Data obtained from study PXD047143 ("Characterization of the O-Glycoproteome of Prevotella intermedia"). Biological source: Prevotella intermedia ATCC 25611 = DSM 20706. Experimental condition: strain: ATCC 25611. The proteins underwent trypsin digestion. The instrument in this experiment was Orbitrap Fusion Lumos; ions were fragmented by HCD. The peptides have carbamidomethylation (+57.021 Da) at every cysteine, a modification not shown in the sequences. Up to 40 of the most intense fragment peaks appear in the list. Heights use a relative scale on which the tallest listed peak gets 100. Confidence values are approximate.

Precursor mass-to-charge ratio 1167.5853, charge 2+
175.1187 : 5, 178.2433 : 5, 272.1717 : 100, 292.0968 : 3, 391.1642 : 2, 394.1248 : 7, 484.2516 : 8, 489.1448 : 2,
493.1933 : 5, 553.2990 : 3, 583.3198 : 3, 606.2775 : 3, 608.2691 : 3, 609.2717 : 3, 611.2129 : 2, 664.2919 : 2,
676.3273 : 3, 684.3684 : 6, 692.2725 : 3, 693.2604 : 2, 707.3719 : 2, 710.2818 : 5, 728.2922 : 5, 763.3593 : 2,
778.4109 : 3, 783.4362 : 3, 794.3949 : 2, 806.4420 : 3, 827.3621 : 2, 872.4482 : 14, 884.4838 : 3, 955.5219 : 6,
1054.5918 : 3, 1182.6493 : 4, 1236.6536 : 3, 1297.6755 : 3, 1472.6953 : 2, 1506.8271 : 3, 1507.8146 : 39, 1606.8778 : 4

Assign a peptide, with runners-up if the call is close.
VSSYGSM(+15.99)VPLN(+0.98)QVATVTVPDPR
Certainty: secure, 98%

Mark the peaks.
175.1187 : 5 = y1, 178.2433 : 5 = ?, 272.1717 : 100 = y2, 292.0968 : 3 = GSM(+15.99) internal, 391.1642 : 2 = GSM(+15.99)V internal, 394.1248 : 7 = ?, 484.2516 : 8 = y4, 489.1448 : 2 = ?,
493.1933 : 5 = ?, 553.2990 : 3 = PLN(+0.98)QV internal, 583.3198 : 3 = y5, 606.2775 : 3 = ?, 608.2691 : 3 = ?, 609.2717 : 3 = ?, 611.2129 : 2 = ?, 664.2919 : 2 = b7-CH4SO,
676.3273 : 3 = ?, 684.3684 : 6 = y6, 692.2725 : 3 = ?, 693.2604 : 2 = ?, 707.3719 : 2 = ?, 710.2818 : 5 = b7-H2O, 728.2922 : 5 = b7, 763.3593 : 2 = b8-CH4SO,
778.4109 : 3 = ?, 783.4362 : 3 = y7, 794.3949 : 2 = ?, 806.4420 : 3 = ?, 827.3621 : 2 = b8, 872.4482 : 14 = ?, 884.4838 : 3 = y8, 955.5219 : 6 = y9,
1054.5918 : 3 = y10, 1182.6493 : 4 = y11, 1236.6536 : 3 = ?, 1297.6755 : 3 = y12, 1472.6953 : 2 = ?, 1506.8271 : 3 = ?, 1507.8146 : 39 = y14, 1606.8778 : 4 = y15

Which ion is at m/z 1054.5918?
Assignment for m/z 1054.5918: y10, i.e. the last 10 residues (VATVTVPDPR), charge 1+.